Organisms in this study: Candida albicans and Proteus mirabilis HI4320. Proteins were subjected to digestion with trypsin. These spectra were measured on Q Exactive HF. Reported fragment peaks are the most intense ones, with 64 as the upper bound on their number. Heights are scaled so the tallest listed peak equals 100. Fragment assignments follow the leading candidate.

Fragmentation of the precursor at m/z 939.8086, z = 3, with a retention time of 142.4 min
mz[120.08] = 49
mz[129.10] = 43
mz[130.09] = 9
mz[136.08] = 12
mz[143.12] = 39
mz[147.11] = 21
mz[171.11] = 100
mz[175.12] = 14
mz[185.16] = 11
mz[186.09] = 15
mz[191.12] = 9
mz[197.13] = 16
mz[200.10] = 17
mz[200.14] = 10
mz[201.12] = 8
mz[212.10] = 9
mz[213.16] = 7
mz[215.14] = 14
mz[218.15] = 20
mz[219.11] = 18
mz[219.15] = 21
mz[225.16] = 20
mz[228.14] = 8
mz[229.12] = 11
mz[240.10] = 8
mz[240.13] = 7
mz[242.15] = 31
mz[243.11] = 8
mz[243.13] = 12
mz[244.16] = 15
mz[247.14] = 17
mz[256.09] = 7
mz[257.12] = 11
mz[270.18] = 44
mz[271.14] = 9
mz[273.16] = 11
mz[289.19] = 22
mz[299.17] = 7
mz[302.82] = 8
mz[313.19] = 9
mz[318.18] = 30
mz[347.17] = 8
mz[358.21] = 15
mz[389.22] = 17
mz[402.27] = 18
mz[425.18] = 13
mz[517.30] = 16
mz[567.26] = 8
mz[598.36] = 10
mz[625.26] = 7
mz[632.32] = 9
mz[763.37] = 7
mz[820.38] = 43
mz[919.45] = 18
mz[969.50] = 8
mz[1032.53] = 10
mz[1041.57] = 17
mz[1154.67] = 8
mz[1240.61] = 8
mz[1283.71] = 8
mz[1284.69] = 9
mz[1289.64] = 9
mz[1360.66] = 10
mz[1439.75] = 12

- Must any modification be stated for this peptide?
  No reportable modification.

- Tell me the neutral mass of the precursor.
  Result 2816.404 Da; calc: (m/z − 1.00728) × 3.

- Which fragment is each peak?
  y1 at 147.11, y2 at 218.15, y3 at 289.19, y4 at 402.27, y5 at 517.30, y6 at 632.32, y8 at 820.38, y9 at 919.45, y10 at 1032.53, y13 at 1289.64, y14 at 1360.66, b2 at 171.11, b3 at 270.18, y1-H2O at 129.10, y1-NH3 at 130.09, y2-H2O at 200.14, y2-NH3 at 201.12, a2 at 143.12, LV-CO internal at 185.16, QG internal at 186.09, FA-CO internal at 191.12, AQ internal at 200.10, LV internal at 213.16, EL-CO internal at 215.14, FA internal at 219.11, VF-CO internal at 219.15, DL internal at 229.12, GAN internal at 243.11, EL internal at 243.13, VF internal at 247.14, AQG internal at 257.12, AVF internal at 318.18, FAQ internal at 347.17, AVFA internal at 389.22, Imm-F at 120.08

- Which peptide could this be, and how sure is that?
  VAVFAQGANAEAAKEAGAELVGMDDLAAK
Certainty: 99%
Also possible: n/a
Looks chimeric with: VAAAQGVELGTGIELINPK, charge 2, m/z 940.53; its peaks: b3 at 242.15, y2 at 244.16, b4 at 313.19, y3 at 358.21, y11 at 1154.67, y12 at 1283.71